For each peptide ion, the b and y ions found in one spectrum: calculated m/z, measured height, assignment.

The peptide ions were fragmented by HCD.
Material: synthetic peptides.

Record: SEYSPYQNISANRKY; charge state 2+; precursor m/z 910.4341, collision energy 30
Peak: 217.08, Intensity: 40 [b2]; Peak: 310.18, Intensity: 7 [y2]; Peak: 380.15, Intensity: 25 [b3]; Peak: 466.28, Intensity: 3 [y3]; Peak: 467.18, Intensity: 15 [b4]; Peak: 547.29, Intensity: 8 [y9^2]; Peak: 564.23, Intensity: 4 [b5]; Peak: 580.32, Intensity: 11 [y4]; Peak: 628.82, Intensity: 7 [y10^2]; Peak: 651.36, Intensity: 10 [y5]
Peak: 677.35, Intensity: 100 [y11^2]; Peak: 720.87, Intensity: 52 [y12^2]; Peak: 738.39, Intensity: 53 [y6]; Peak: 802.40, Intensity: 28 [y13^2]; Peak: 851.47, Intensity: 17 [y7]; Peak: 965.52, Intensity: 40 [y8]; Peak: 1082.48, Intensity: 3 [b9]; Peak: 1093.57, Intensity: 29 [y9]; Peak: 1256.64, Intensity: 14 [y10]; Peak: 1353.69, Intensity: 75 [y11]
Peak: 1440.72, Intensity: 13 [y12]; Peak: 1603.79, Intensity: 5 [y13]

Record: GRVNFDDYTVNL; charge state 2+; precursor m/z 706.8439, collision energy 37
Peak: 132.10, Intensity: 6 [y1]; Peak: 246.14, Intensity: 21 [y2]; Peak: 313.20, Intensity: 2 [b3]; Peak: 345.17, Intensity: 1 [b6^2]; Peak: 345.21, Intensity: 1 [y3]; Peak: 402.69, Intensity: 2 [b7^2]; Peak: 427.24, Intensity: 7 [b4]; Peak: 534.74, Intensity: 5 [b9^2]; Peak: 574.31, Intensity: 6 [b5]; Peak: 689.34, Intensity: 33 [b6]
Peak: 804.36, Intensity: 100 [b7]; Peak: 967.43, Intensity: 21 [b8]; Peak: 1068.47, Intensity: 24 [b9]; Peak: 1167.54, Intensity: 6 [b10]; Peak: 1281.59, Intensity: 2 [b11]

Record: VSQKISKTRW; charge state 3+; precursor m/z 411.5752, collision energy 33
Peak: 187.11, Intensity: 6 [b2]; Peak: 339.19, Intensity: 2 [y5^2]; Peak: 361.20, Intensity: 7 [y2]; Peak: 459.78, Intensity: 27 [y7^2]; Peak: 462.25, Intensity: 23 [y3]; Peak: 523.81, Intensity: 6 [y8^2]; Peak: 567.32, Intensity: 69 [y9^2]; Peak: 590.34, Intensity: 17 [y4]; Peak: 677.37, Intensity: 100 [y5]; Peak: 790.46, Intensity: 77 [y6]
Peak: 918.55, Intensity: 38 [y7]

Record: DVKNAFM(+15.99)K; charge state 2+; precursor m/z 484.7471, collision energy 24
Peak: 147.11, Intensity: 9 [y1]; Peak: 215.10, Intensity: 12 [b2]; Peak: 294.15, Intensity: 7 [y2]; Peak: 343.20, Intensity: 2 [b3]; Peak: 377.70, Intensity: 67 [y6^2]; Peak: 411.69, Intensity: 2 [b7^2]; Peak: 427.23, Intensity: 100 [y7^2]; Peak: 441.22, Intensity: 6 [y3]; Peak: 457.24, Intensity: 3 [b4]; Peak: 512.25, Intensity: 10 [y4]
Peak: 528.28, Intensity: 4 [b5]; Peak: 626.30, Intensity: 40 [y5]; Peak: 675.35, Intensity: 5 [b6]; Peak: 754.39, Intensity: 32 [y6]; Peak: 822.38, Intensity: 5 [b7]

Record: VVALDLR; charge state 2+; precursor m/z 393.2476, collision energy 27
Peak: 175.12, Intensity: 5 [y1]; Peak: 199.14, Intensity: 36 [b2]; Peak: 270.18, Intensity: 5 [b3]; Peak: 288.20, Intensity: 72 [y2]; Peak: 343.71, Intensity: 1 [y6^2]; Peak: 403.23, Intensity: 7 [y3]; Peak: 516.31, Intensity: 11 [y4]; Peak: 587.35, Intensity: 100 [y5]; Peak: 686.42, Intensity: 14 [y6]

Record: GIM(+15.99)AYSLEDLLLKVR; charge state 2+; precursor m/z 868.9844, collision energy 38
Peak: 171.11, Intensity: 34 [b2]; Peak: 175.12, Intensity: 19 [y1]; Peak: 274.19, Intensity: 12 [y2]; Peak: 318.15, Intensity: 76 [b3]; Peak: 389.19, Intensity: 19 [b4]; Peak: 402.28, Intensity: 21 [y3]; Peak: 515.37, Intensity: 16 [y4]; Peak: 552.25, Intensity: 1 [b5]; Peak: 593.36, Intensity: 3 [y10^2]; Peak: 628.45, Intensity: 15 [y5]
Peak: 674.90, Intensity: 2 [y11^2]; Peak: 741.53, Intensity: 53 [y6]; Peak: 856.56, Intensity: 33 [y7]; Peak: 985.60, Intensity: 45 [y8]; Peak: 1098.69, Intensity: 39 [y9]; Peak: 1185.72, Intensity: 100 [y10]; Peak: 1348.78, Intensity: 50 [y11]; Peak: 1419.82, Intensity: 40 [y12]

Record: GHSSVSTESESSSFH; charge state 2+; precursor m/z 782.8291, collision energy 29
Peak: 156.08, Intensity: 54 [y1]; Peak: 195.09, Intensity: 100 [b2]; Peak: 282.12, Intensity: 34 [b3]; Peak: 303.15, Intensity: 15 [y2]; Peak: 369.15, Intensity: 10 [b4]; Peak: 390.18, Intensity: 9 [y3]; Peak: 468.22, Intensity: 16 [b5]; Peak: 477.21, Intensity: 9 [y4]; Peak: 501.21, Intensity: 1 [b10^2]; Peak: 555.25, Intensity: 8 [b6]
Peak: 564.24, Intensity: 14 [y5]; Peak: 656.30, Intensity: 3 [b7]; Peak: 693.28, Intensity: 5 [y6]; Peak: 754.32, Intensity: 6 [y14^2]; Peak: 780.32, Intensity: 15 [y7]; Peak: 785.34, Intensity: 5 [b8]; Peak: 872.37, Intensity: 2 [b9]; Peak: 909.36, Intensity: 8 [y8]; Peak: 1001.42, Intensity: 3 [b10]; Peak: 1010.41, Intensity: 11 [y9]
Peak: 1088.45, Intensity: 2 [b11]; Peak: 1097.44, Intensity: 40 [y10]; Peak: 1175.48, Intensity: 2 [b12]; Peak: 1196.51, Intensity: 11 [y11]; Peak: 1262.51, Intensity: 3 [b13]; Peak: 1283.54, Intensity: 20 [y12]; Peak: 1370.57, Intensity: 39 [y13]; Peak: 1409.58, Intensity: 6 [b14]